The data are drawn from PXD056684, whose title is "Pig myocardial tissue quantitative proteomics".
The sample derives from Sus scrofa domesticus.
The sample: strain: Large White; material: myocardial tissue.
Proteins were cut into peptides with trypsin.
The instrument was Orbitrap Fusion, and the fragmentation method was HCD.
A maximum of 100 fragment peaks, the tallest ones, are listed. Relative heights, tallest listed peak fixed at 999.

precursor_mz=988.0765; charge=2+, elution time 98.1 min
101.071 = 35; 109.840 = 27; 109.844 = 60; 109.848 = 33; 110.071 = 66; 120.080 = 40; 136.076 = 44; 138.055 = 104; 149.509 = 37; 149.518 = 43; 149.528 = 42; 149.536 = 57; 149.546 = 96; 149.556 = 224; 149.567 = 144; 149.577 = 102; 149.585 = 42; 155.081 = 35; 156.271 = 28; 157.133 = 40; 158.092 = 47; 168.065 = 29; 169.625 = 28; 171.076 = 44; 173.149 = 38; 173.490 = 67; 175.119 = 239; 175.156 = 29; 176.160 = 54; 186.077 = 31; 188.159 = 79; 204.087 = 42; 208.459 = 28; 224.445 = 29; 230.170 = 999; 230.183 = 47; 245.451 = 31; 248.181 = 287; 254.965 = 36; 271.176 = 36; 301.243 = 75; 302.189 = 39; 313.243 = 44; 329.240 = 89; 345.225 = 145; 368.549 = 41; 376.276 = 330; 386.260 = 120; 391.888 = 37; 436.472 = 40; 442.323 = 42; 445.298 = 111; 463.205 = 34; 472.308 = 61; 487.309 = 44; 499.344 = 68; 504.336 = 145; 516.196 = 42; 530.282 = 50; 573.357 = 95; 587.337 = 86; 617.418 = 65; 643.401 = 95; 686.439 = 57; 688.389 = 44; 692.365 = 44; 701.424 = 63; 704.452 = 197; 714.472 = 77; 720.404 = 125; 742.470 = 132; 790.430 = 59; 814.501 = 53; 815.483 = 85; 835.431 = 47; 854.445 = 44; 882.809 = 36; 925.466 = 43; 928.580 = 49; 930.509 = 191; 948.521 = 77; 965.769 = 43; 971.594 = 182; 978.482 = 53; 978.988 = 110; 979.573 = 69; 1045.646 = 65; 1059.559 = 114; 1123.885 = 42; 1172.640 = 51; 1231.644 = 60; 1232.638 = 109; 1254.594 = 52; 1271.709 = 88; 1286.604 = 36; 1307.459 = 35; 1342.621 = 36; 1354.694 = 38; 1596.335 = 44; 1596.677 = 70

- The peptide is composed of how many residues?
  Number of residues: 13.

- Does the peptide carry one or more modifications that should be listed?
  Yes, the following: a TMT 6/10/11-plex tag on K2 and a TMT 6/10/11-plex tag on K13.

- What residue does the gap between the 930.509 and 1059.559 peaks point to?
  Difference 129.050, in line with glutamate (E) (residue mass 129.043).

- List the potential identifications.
  SK[+229.1629]QLEDELVSLQK[+229.1629] (high)

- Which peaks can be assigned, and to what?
  376.276 is y1; 504.336 is y2; 617.418 is y3; 704.452 is y4; 1045.646 is y7; 445.298 is b2; 573.357 is b3; 686.439 is b4; 815.483 is b5; 930.509 is b6; 1059.559 is b7; 530.282 is b7++; 1172.640 is b8; 1271.709 is b9; 487.309 is y2-NH3; 979.573 is prec-NH3++; 101.071 is Imm-Q; 230.170 is cleaved tag

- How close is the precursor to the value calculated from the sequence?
  From the calculated m/z, 988.0774, an error of -0.9 ppm follows.

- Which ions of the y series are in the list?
  y1, y2, y3, y4 and y7.

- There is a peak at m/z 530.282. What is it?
  The identity of the m/z 530.282 peak is b7++: the first 7 residues (SKQLEDE), charge 2+.